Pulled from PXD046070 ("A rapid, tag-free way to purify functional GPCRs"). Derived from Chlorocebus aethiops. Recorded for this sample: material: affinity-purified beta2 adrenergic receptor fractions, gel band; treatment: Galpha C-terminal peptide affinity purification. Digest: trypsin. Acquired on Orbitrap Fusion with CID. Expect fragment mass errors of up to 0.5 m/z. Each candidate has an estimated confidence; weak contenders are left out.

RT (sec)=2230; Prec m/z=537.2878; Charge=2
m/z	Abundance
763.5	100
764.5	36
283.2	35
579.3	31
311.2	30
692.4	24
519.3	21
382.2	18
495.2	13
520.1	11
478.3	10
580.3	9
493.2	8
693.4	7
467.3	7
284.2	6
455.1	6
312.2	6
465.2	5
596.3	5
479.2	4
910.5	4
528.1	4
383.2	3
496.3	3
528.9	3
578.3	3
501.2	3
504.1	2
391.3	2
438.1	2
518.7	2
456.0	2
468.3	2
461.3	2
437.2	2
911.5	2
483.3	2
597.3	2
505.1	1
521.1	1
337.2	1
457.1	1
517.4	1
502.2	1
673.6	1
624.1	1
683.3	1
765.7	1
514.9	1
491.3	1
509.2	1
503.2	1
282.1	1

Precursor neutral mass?
Subtract 1.00728 from the m/z and multiply the result by 2: 1072.561 Da.

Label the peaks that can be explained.
763.5 y7, 764.5 y7 iso1, 283.2 a2, 579.3 y5, 311.2 b2, 692.4 y6, 382.2 b3, 495.2 b4, 478.3 y4, 580.3 y5 iso1, 693.4 y6 iso1, 467.3 a4, 596.3 b5, 479.2 y4 iso1, 910.5 y8, 383.2 b3 iso1, 496.3 b4 iso1, 578.3 b5-H2O, 391.3 y3, 461.3 y4-NH3, 911.5 y8 iso1, 597.3 b5 iso1

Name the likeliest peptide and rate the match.
YFAITSPFK, 99%

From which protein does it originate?
Beta-2 adrenergic receptor (ADRB2, A0A0D9SEC3, Chlorocebus sabaeus), residues 132 to 140.

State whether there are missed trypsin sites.
None present.

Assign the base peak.
The identity of the m/z 763.5 peak is y7: the last 7 residues (AITSPFK), charge 1+.

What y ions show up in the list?
y3, y4, y5, y6, y7 and y8.